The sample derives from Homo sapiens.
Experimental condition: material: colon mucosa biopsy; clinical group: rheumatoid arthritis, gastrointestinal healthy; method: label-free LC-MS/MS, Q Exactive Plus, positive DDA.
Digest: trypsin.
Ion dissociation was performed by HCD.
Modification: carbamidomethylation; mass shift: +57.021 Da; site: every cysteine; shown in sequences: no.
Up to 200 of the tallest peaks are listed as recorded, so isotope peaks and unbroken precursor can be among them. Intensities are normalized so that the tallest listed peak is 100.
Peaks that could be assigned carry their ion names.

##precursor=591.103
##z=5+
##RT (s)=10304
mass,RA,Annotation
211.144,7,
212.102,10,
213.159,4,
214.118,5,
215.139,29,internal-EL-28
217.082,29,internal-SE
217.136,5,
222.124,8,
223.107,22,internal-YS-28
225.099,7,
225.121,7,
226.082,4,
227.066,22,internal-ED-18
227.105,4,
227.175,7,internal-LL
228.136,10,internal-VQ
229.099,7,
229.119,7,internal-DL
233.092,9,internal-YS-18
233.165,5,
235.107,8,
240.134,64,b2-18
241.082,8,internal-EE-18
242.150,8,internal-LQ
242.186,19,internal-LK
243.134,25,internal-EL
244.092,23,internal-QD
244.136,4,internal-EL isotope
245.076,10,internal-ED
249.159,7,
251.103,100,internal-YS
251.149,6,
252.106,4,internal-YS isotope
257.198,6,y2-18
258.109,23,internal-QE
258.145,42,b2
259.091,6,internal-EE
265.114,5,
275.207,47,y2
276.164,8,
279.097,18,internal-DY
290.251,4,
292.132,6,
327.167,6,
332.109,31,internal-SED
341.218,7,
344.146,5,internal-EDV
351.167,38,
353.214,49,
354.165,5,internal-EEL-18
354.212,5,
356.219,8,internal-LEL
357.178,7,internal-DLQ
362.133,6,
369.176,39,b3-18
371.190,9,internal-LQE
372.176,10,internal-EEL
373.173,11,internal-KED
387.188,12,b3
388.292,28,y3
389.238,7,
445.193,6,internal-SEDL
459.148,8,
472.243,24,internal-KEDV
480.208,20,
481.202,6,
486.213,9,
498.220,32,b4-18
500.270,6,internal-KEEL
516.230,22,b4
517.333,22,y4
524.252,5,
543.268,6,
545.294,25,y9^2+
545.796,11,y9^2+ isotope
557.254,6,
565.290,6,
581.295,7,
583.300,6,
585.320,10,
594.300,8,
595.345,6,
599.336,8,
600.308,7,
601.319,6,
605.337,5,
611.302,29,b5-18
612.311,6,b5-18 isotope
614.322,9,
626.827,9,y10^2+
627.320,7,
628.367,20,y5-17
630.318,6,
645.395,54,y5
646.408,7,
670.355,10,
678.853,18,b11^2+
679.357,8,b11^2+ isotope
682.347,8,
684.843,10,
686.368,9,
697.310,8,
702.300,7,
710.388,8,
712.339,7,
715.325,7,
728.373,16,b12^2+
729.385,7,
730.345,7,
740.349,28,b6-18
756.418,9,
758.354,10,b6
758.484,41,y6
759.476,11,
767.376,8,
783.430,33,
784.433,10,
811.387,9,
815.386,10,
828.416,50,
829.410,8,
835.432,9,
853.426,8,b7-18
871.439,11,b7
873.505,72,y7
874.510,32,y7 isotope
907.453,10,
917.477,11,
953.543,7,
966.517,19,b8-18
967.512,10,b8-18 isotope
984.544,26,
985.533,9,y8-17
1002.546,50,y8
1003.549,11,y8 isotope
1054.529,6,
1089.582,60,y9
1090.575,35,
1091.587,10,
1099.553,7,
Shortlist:
* EKEELELLKEDVQDYSEDLQEIKK selected as M+1, 0.90
Chemical formula: C128H208N30O49
Calculated mass: 2949.4706 Da
Explained intensity: 65%
Cleavages seen: 16 of 23
Source protein: Mitochondrial proton/calcium exchanger protein (LETM1, O95202)
Residues: 565-588
Precursor neutral mass: 2950.479 Da (M+1 peak)
Residues whose order the peaks leave open: E1-K2, L5-E6, L8-D11, Q13-D14